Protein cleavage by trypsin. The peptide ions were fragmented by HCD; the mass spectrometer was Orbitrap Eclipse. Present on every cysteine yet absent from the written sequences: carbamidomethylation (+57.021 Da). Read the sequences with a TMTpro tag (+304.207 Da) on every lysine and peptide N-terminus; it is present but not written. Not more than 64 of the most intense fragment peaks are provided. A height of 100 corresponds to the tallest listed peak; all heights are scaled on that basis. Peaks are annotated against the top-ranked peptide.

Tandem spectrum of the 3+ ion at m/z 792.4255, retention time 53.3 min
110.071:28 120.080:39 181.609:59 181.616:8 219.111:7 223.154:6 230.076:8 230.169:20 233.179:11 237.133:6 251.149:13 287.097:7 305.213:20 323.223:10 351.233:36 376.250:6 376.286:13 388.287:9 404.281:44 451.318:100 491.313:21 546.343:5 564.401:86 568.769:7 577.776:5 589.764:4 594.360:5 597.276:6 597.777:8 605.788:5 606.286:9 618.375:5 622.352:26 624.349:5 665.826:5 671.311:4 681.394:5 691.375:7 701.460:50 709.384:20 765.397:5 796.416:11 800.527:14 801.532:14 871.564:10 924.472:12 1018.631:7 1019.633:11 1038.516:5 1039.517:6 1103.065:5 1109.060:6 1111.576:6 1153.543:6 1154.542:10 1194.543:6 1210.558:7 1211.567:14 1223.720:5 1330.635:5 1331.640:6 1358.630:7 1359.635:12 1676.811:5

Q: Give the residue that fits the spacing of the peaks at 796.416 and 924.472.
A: The difference is 128.056, which corresponds to glutamine (Q), residue mass 128.059.

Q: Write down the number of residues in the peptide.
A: 16 residues.

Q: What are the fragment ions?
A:
  451.318 y1+ +K
  564.401 y2+ +L
  701.460 y3+ +H
  351.233 y3++
  800.527 y4+ +V
  871.564 y5+ +A
  1018.631 y6+ +F
  404.281 b1+ +V
  491.313 b2+ +S
  622.352 b3+ +M
  709.384 b4+ +S
  796.416 b5+ +S
  924.472 b6+ +Q
  1038.516 b7+ +N
  1153.543 b8+ +D
  1210.558 b9+ +G
  691.375 b4-H2O+
  376.286 a1+
  594.360 a3+
  681.394 a4+
  219.111 internal-FA
  223.154 internal-HL-CO
  230.076 internal-ND
  237.133 internal-VH
  251.149 internal-HL
  287.097 internal-NDG
  110.071 Imm-H
  120.080 Imm-F
  305.213 tag ion
  801.532 y4+ iso1
  1039.517 b7+ iso1

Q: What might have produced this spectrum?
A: VSMSSQNDGFFAVHLK (0.99)

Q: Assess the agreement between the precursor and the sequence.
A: By calculation the m/z is 792.4273, which means an error of -2.3 ppm.

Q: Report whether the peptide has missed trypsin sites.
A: None were missed.

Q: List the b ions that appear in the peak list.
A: b1, b2, b3, b4, b5, b6, b7, b8 and b9.

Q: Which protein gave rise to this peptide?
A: Unconventional myosin-Ib (MYO1B, O43795), residues 1037 to 1052.